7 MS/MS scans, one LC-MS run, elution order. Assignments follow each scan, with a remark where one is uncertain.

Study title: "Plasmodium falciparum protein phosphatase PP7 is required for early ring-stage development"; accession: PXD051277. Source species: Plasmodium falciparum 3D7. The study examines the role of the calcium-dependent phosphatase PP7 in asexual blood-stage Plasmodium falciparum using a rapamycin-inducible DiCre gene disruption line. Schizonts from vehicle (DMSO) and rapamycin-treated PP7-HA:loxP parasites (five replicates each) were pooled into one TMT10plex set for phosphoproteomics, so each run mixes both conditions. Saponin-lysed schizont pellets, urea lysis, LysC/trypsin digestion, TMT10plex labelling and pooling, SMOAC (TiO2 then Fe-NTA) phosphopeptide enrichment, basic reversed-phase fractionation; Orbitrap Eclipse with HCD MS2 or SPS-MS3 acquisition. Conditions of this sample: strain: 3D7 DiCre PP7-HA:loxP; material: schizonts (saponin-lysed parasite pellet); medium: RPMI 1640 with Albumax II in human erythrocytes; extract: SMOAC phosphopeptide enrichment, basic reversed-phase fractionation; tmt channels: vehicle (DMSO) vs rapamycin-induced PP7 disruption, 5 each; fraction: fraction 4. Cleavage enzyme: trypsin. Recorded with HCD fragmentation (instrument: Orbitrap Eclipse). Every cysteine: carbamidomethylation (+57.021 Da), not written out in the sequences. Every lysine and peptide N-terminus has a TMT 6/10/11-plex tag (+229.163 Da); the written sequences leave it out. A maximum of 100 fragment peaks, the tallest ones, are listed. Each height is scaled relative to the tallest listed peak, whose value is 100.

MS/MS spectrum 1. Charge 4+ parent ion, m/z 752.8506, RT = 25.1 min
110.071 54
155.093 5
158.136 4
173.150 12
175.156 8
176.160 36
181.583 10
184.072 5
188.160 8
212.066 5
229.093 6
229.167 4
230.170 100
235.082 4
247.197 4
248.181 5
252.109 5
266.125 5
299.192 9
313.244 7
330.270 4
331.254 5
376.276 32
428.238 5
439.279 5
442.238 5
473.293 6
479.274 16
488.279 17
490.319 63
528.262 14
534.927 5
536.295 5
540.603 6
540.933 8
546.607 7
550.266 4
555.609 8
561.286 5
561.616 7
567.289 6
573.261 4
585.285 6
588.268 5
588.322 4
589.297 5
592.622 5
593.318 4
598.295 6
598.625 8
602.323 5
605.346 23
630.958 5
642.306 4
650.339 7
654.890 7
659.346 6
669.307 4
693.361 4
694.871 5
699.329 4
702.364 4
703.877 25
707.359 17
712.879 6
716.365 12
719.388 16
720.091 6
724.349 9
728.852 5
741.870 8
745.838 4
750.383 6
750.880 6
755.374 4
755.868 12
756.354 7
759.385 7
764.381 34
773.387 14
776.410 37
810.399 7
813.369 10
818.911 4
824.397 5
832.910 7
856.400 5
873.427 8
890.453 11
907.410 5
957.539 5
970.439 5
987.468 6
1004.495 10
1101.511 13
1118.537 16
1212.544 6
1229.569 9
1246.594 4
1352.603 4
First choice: S(+79.97)EKGDNNNNNHQNNNGNDNK (very high)
Theoretical neutral mass: 3007.3738 Da | Intensity explained: 58% | Specificity: one end was not made by the enzyme
Annotated peaks: 376.276 y1, 490.319 y2, 605.346 y3, 719.388 y4, 776.410 y5, 890.453 y6, 1004.495 y7, 1118.537 y8, 1246.594 y9, 442.238 b3(2+), 528.262 b5(2+), 585.285 b6(2+), 642.306 b7(2+), 699.329 b8(2+), 756.354 b9(2+), 813.369 b10(2+), 588.268 b11(3+), 630.958 b12(3+), 473.293 y2-NH3, 588.322 y3-NH3, 702.364 y4-NH3, 759.385 y5-NH3, 873.427 y6-NH3, 987.468 y7-NH3, 1101.511 y8-NH3, 1229.569 y9-NH3, 428.238 b2-H3PO4, 957.539 b5-H3PO4, 479.274 b5-H3PO4(2+), 536.295 b6-H3PO4(2+), 593.318 b7-H3PO4(2+), 650.339 b8-H3PO4(2+), 707.359 b9-H3PO4(2+), 764.381 b10-H3PO4(2+), 832.910 b11-H3PO4(2+), 229.093 NN internal, 252.109 NH internal, 266.125 HQ internal, 110.071 Imm-H, 230.170 intact tag

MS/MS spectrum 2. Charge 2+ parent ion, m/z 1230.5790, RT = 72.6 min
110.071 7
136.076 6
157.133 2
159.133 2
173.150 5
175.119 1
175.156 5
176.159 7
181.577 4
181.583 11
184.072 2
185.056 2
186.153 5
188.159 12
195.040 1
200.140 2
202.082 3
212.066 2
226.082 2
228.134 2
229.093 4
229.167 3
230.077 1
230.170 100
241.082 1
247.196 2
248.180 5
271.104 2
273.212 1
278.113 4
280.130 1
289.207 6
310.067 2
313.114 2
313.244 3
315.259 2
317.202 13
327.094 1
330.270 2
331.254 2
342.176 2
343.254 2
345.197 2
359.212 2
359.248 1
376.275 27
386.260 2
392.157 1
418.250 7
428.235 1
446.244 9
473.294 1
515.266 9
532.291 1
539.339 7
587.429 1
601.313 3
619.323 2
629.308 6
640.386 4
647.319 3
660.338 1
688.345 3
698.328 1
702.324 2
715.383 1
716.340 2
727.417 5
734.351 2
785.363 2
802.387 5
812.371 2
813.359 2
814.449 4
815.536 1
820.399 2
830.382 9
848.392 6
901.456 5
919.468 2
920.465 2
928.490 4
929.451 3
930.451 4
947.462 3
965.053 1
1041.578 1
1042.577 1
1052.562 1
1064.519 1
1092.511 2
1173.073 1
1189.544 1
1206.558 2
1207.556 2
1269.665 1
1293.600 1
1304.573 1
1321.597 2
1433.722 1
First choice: SESNSNVY(+79.97)NNINSSTYK isolated at M+1 (high)
Theoretical neutral mass: 2458.1419 Da | Intensity explained: 59%
Annotated peaks: 376.275 y1, 539.339 y2, 640.386 y3, 727.417 y4, 814.449 y5, 928.490 y6, 1041.578 y7, 1269.665 y9, 317.202 b1, 446.244 b2, 647.319 b4, 734.351 b5, 848.392 b6, 947.462 b7, 359.248 y1-NH3, 428.235 b2-H2O, 515.266 b3-H2O, 629.308 b4-H2O, 716.340 b5-H2O, 830.382 b6-H2O, 929.451 b7-H2O, 289.207 a1, 418.250 a2, 619.323 a4, 820.399 a6, 919.468 a7, 342.176 NNI internal, 136.076 Imm-Y, 230.170 intact tag, 920.465 a7 iso1, 930.451 b7-H2O iso1, 1042.577 y7 iso1

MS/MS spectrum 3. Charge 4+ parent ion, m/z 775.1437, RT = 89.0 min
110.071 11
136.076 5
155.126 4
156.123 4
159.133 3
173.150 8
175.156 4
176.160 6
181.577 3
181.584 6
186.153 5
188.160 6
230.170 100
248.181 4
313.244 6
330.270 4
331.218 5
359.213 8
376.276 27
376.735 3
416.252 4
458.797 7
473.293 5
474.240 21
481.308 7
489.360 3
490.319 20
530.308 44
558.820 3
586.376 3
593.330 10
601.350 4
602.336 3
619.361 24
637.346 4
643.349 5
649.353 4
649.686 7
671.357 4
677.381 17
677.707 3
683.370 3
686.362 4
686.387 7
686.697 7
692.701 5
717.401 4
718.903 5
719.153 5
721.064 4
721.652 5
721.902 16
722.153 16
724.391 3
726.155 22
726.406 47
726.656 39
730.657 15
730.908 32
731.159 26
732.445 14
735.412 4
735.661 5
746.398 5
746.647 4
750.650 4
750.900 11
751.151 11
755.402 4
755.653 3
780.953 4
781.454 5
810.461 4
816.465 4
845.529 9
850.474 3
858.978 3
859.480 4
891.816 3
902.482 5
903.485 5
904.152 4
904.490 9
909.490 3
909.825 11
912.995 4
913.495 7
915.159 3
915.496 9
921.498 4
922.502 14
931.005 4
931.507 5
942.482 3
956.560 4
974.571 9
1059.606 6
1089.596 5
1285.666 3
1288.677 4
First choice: EDKIN(+0.98)GS(+79.97)S(+79.97)SNKDELIENK (high)
Theoretical neutral mass: 3096.5440 Da | Intensity explained: 41%
Annotated peaks: 376.276 y1, 490.319 y2, 619.361 y3, 732.445 y4, 845.529 y5, 974.571 y6, 1089.596 y7, 780.953 y9(2+), 359.213 b1, 474.240 b2, 416.252 b3(2+), 1059.606 b5, 530.308 b5(2+), 558.820 b6(2+), 473.293 y2-NH3, 601.350 y3-H2O, 602.336 y3-NH3, 956.560 y6-H2O, 858.978 y11-H3PO4(2+), 942.482 y12-H3PO4(2+), 593.330 b7-H3PO4(2+), 331.218 a1, 750.650 precursor-H3PO4(4+), 586.376 DKI internal, 230.170 intact tag, 750.900 precursor-H3PO4(4+) iso1, 751.151 precursor-H3PO4(4+) iso2, 781.454 y9(2+) iso1, 859.480 y11-H3PO4(2+) iso1

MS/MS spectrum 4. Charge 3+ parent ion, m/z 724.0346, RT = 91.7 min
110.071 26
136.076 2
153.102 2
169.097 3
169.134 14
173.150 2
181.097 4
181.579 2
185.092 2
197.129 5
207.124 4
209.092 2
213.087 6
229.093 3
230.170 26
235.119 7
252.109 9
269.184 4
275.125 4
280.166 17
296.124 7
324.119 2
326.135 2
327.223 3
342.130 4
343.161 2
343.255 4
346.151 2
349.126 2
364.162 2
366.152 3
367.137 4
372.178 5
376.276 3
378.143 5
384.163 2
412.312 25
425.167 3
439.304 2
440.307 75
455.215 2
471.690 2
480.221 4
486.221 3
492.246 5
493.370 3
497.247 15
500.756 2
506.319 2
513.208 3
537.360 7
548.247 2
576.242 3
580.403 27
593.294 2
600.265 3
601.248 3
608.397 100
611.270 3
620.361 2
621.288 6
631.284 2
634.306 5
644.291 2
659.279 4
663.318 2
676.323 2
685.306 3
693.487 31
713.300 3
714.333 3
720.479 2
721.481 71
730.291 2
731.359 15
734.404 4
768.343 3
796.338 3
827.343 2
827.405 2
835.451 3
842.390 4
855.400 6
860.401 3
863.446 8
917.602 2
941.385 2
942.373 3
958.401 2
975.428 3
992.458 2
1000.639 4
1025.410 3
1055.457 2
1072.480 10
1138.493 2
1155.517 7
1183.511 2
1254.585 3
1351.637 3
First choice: PIPALPVT(+79.97)PDEPHHNNI (very high)
Theoretical neutral mass: 2169.0823 Da | Intensity explained: 78%
Annotated peaks: 497.247 y4, 634.306 y5, 731.359 y6, 860.401 y7, 975.428 y8, 1072.480 y9, 327.223 b1, 440.307 b2, 537.360 b3, 608.397 b4, 721.481 b5, 917.602 b7, 343.161 y3-NH3, 480.221 y4-NH3, 714.333 y6-NH3, 842.390 y7-H2O, 958.401 y8-NH3, 1055.457 y9-NH3, 1155.517 y10-H3PO4, 1254.585 y11-H3PO4, 1351.637 y12-H3PO4, 676.323 y12-H3PO4(2+), 1000.639 b8-H3PO4, 412.312 a2, 580.403 a4, 693.487 a5, 169.097 PA internal, 169.134 PV-CO internal, 185.092 PD-CO internal, 197.129 PV internal, 207.124 PH-CO internal, 213.087 PD internal, 229.093 NN internal, 235.119 PH internal, 252.109 HN internal, 275.125 HH internal, 324.119 PDE-H2O internal, 342.130 PDE internal, 346.151 EPH-H2O internal, 364.162 EPH internal, 366.152 HNN internal, 372.178 PHH internal, 378.143 PVT(+79.97) internal, 486.221 PHHN internal, 576.242 PDEPH internal, 600.265 PHHNN internal, 713.300 PDEPHH internal, 110.071 Imm-H, 230.170 intact tag

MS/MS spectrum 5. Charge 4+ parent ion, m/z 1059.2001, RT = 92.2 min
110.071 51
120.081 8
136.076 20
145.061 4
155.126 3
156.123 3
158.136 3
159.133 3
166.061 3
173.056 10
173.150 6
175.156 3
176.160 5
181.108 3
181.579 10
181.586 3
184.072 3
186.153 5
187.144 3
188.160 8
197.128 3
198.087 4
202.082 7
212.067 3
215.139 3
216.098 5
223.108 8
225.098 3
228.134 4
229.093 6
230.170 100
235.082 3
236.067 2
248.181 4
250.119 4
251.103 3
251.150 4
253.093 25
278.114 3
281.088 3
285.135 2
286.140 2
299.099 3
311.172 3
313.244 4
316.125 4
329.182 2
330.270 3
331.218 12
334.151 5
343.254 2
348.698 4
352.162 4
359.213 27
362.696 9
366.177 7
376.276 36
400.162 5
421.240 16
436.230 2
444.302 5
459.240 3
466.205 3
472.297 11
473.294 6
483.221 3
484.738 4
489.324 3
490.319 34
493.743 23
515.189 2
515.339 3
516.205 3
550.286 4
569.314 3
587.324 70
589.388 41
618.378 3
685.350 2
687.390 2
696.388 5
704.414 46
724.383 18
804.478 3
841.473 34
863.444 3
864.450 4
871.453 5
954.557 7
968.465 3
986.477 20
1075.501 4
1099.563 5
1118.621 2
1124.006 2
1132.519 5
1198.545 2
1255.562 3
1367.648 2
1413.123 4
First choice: EIDHFDLS(+79.97)TDS(+79.97)RNQNS(+79.97)NNMNSNNYIHDVNK (very low); EIDHFDLS(+79.97)TDS(+79.97)RNQNSNNMNS(+79.97)NNYIHDVNK (very low); EIDHFDLS(+79.97)T(+79.97)DS(+79.97)RNQNSNNMNSNNYIHDVNK (very low); EIDHFDLS(+79.97)TDSRNQNS(+79.97)NNMNS(+79.97)NNYIHDVNK (very low)
The site of the modification is ambiguous.
Annotated peaks for the leading candidate: 376.276 y1, 490.319 y2, 589.388 y3, 704.414 y4, 841.473 y5, 421.240 y5(2+), 954.557 y6, 359.213 b1, 472.297 b2, 587.324 b3, 724.383 b4, 362.696 b4(2+), 871.453 b5, 436.230 b5(2+), 986.477 b6, 493.743 b6(2+), 1099.563 b7, 550.286 b7(2+), 473.294 y2-NH3, 687.390 y4-NH3, 569.314 b3-H2O, 968.465 b6-H2O, 484.738 b6-H2O(2+), 331.218 a1, 444.302 a2, 696.388 a4, 184.072 NS-H2O internal, 202.082 NS internal, 225.098 DH-CO internal, 229.093 NN internal, 250.119 NY-CO internal, 251.150 IH internal, 253.093 DH internal, 278.114 NY internal, 281.088 LS(+79.97) internal, 285.135 HF internal, 316.125 NSN internal, 352.162 HDV internal, 366.177 IDH internal, 400.162 DHF internal, 466.205 HDVN internal, 515.189 DHFD internal, 110.071 Imm-H, 120.081 Imm-F, 136.076 Imm-Y, 230.170 intact tag

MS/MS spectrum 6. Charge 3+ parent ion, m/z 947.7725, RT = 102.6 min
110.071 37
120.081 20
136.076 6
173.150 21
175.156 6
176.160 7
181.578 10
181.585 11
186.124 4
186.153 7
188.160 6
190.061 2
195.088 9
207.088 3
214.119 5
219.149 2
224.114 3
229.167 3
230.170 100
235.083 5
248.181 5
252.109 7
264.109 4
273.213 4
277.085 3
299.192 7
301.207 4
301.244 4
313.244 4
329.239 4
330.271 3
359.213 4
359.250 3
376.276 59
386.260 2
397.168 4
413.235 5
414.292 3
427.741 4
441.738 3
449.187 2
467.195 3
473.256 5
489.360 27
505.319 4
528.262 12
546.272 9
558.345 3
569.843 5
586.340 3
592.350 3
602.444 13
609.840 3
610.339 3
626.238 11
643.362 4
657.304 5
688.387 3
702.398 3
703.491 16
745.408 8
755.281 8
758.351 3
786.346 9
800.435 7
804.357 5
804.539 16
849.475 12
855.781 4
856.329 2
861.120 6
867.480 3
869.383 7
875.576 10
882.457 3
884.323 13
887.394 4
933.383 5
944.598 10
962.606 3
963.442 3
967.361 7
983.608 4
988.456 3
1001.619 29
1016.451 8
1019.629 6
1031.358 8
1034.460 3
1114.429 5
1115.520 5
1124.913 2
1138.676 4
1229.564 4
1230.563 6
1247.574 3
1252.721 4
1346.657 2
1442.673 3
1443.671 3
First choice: S(+79.97)NDEEM(+15.99)FVNVNHGS(+79.97)ATTLLK isolated at M+1 (very high)
Theoretical neutral mass: 2839.2906 Da | Intensity explained: 61%
Annotated peaks: 376.276 y1, 489.360 y2, 602.444 y3, 703.491 y4, 804.539 y5, 875.576 y6, 397.168 b1, 626.238 b3, 755.281 b4, 884.323 b5, 1031.358 b6, 359.250 y1-NH3, 944.598 y7-H3PO4, 1001.619 y8-H3PO4, 1138.676 y9-H3PO4, 569.843 y9-H3PO4(2+), 1252.721 y10-H3PO4, 413.235 b2-H3PO4, 528.262 b3-H3PO4, 657.304 b4-H3PO4, 786.346 b5-H3PO4, 933.383 b6-H3PO4, 967.361 b6-CH4SO, 1114.429 b7-CH4SO, 856.329 a5, 186.124 VN-CO internal, 195.088 HG internal, 214.119 VN internal, 224.114 NH-CO internal, 252.109 NH internal, 277.085 EM(+15.99) internal, 110.071 Imm-H, 120.081 Imm-F, 230.170 intact tag

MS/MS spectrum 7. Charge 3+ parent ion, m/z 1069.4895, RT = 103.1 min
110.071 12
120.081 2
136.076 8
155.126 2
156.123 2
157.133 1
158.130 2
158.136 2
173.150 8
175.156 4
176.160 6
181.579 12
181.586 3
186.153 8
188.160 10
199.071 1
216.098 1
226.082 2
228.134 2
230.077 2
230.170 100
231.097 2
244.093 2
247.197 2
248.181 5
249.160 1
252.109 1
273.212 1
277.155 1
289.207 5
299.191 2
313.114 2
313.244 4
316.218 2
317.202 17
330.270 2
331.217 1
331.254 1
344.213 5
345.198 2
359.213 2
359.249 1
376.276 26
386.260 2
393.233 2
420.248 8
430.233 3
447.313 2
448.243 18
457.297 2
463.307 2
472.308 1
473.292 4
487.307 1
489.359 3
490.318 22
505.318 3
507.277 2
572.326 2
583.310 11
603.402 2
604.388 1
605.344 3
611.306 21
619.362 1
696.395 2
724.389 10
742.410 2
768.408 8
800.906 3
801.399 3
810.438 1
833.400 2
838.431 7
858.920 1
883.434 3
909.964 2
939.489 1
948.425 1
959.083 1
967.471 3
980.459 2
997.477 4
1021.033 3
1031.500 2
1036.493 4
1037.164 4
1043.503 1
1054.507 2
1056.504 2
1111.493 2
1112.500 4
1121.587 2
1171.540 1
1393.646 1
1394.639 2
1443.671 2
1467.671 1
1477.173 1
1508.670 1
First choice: SMYLNES(+79.97)LEDDMKN(+0.98)NDYDNK (high)
Theoretical neutral mass: 3205.4441 Da | Intensity explained: 65%
Annotated peaks: 376.276 y1, 490.318 y2, 605.344 y3, 768.408 y4, 883.434 y5, 997.477 y6, 1112.500 y7, 800.906 y9(2+), 980.459 y12(2+), 317.202 b1, 448.243 b2, 611.306 b3, 724.389 b4, 838.431 b5, 967.471 b6, 359.249 y1-NH3, 472.308 y2-H2O, 473.292 y2-NH3, 1111.493 y14-H2O(2+), 430.233 b2-H2O, 1036.493 b7-H3PO4, 1393.646 b10-H3PO4, 1508.670 b11-H3PO4, 1056.504 b14-H3PO4(2+), 289.207 a1, 420.248 a2, 583.310 a3, 696.395 a4, 810.438 a5, 216.098 NE-CO internal, 226.082 NE-H2O internal, 228.134 LN internal, 230.077 N(+0.98)N internal, 244.093 NE internal, 249.160 YL-CO internal, 277.155 YL internal, 136.076 Imm-Y, 230.170 intact tag, 1394.639 b10-H3PO4 iso1